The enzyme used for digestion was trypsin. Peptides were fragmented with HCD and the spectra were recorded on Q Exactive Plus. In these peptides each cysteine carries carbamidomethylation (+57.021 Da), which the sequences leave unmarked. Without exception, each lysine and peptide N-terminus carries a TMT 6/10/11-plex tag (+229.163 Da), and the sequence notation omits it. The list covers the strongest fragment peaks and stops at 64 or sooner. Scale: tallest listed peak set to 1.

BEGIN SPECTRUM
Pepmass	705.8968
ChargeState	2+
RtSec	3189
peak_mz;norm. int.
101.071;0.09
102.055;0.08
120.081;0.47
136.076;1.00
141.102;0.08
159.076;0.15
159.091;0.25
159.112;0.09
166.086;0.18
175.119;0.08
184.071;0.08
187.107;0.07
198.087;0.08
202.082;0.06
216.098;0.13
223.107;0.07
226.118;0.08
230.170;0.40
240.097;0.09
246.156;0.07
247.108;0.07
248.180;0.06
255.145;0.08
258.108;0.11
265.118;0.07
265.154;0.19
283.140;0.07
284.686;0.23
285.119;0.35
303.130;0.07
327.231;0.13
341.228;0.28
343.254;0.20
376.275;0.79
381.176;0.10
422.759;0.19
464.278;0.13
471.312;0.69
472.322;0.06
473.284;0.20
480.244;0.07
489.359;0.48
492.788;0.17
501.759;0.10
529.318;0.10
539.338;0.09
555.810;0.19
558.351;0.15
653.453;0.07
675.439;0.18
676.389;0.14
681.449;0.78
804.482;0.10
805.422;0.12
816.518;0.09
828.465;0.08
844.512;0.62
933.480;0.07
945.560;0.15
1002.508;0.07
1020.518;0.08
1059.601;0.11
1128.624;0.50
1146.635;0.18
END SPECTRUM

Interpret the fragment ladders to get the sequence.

The 2+ precursor ion, m/z 705.8968, has neutral mass 1409.779 Da.

Reading the b ions from the N-terminus, with a proton (1.007) as the start:
b1 343.254: +342.247 = L/I with the terminal +229.16
b2 471.312: +128.058 = Q
b4 681.449: +210.137 = maybe L/I + P; order not shown
b5 844.512: +163.063 = Y
b6 945.560: +101.048 = T
b 1059.601: +114.041 = a gap consistent with N, or G + G
b 1146.635: +87.034 = S
What remains between the final b ion and the whole peptide (MH+, less water)? 246.14 = maybe F + V; order not shown

From these steps alone: LQ[gap 210.137]YT[gap 114.041]S[gap 246.14]. Leu and Ile weigh the same, so both are written L.

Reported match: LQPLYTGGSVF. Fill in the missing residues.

210.137 = PL (calculated 210.137)
114.041 = GG (calculated 114.043)
246.14 = VF (calculated 246.137)
Whole peptide: calculated 1409.776 Da, measured 1409.779.

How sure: 99%
What each peak is: 166.086 = y(1); 265.154 = y(2); 343.254 = b(1); 471.312 = b(2); 681.449 = b(4); 844.512 = b(5); 945.560 = b(6); 1059.601 = b(8); 1146.635 = b(9); 1128.624 = b(9)-H2O; 653.453 = a(4); 816.518 = a(5); 159.076 = TG internal; 159.112 = SV-CO internal; 184.071 = GGS-H2O internal; 187.107 = SV internal; 198.087 = TGG-H2O internal; 202.082 = GGS internal; 216.098 = TGG internal; 226.118 = QP internal; 247.108 = YT-H2O internal; 265.118 = YT internal; 303.130 = TGGS internal; 101.071 = Imm-Q; 120.081 = Imm-F; 136.076 = Imm-Y; 230.170 = intact tag